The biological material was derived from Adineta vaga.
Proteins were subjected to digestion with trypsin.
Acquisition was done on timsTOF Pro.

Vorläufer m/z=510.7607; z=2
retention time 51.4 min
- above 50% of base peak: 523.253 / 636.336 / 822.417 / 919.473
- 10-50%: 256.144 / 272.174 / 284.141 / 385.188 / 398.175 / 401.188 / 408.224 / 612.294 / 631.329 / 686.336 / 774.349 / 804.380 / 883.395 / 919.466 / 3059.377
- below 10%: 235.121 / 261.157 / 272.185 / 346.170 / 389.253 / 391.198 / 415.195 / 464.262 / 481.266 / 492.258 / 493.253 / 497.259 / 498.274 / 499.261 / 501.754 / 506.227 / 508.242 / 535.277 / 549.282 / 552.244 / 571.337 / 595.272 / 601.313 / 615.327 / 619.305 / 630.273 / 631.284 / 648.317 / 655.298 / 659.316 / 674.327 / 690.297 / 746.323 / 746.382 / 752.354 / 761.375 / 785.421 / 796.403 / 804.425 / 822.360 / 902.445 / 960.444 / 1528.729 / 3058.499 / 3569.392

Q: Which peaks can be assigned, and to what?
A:
mz,ion
256.144,internal PW-CO
261.157,y2
284.141,internal PW
385.188,b3
391.198,y3-NH3
408.224,y3
498.274,b4
501.754,prec-H2O++
506.227,y4-NH3
523.253,y4
619.305,y5-NH3
636.336,y5
659.316,internal PWIDF
822.417,y6
902.445,y7-NH3
919.466,y7

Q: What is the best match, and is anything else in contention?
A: TPWIDFNK, confident

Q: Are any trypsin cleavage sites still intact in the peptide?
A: No missed sites.

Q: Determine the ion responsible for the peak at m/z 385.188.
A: The identity of the m/z 385.188 peak is b3: the first 3 residues (TPW), charge 1+.

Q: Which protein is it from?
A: Uncharacterized protein (EDS130_LOCUS22601, A0A813Q7R1, Adineta ricciae), residues 334 to 341 (other genes whose proteins hold it: 6).

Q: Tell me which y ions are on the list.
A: y2, y3, y4, y5, y6 and y7.